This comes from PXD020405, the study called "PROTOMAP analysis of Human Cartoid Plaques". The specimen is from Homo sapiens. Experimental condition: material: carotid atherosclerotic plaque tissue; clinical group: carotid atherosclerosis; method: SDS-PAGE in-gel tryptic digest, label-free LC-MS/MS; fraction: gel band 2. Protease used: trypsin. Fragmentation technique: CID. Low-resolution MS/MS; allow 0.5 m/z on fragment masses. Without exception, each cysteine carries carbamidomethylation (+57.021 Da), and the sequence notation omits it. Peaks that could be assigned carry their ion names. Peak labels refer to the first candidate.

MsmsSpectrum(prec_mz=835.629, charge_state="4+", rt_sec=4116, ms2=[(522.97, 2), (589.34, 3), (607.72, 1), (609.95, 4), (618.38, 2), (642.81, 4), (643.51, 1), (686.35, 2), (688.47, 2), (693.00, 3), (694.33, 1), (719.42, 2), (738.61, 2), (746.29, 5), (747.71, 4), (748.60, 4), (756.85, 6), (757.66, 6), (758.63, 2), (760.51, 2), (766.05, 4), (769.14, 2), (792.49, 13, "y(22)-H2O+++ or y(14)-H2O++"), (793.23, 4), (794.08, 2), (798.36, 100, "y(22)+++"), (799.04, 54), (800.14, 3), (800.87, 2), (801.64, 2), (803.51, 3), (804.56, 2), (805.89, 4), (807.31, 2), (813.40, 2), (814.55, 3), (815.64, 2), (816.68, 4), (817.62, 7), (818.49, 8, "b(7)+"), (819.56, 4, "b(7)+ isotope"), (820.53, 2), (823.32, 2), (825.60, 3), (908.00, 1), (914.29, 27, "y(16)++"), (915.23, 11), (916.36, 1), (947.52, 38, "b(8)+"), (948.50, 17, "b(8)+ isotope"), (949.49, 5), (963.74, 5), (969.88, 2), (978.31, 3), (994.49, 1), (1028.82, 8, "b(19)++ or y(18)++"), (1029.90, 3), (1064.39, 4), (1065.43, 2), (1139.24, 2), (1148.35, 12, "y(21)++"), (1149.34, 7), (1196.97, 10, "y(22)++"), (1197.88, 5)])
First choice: KCEAEEAEPPAATQPQ[Deamidated]TSETQTSHLPESER, 40%; alternatively KCEAEEAEPPAATQ[Deamidated]PQTSETQTSHLPESER, 20%; alternatively KCEAEEAEPPAATQPQTSETQ[Deamidated]TSHLPESER, 15%; alternatively none of these, 25%
The site of the modification is ambiguous.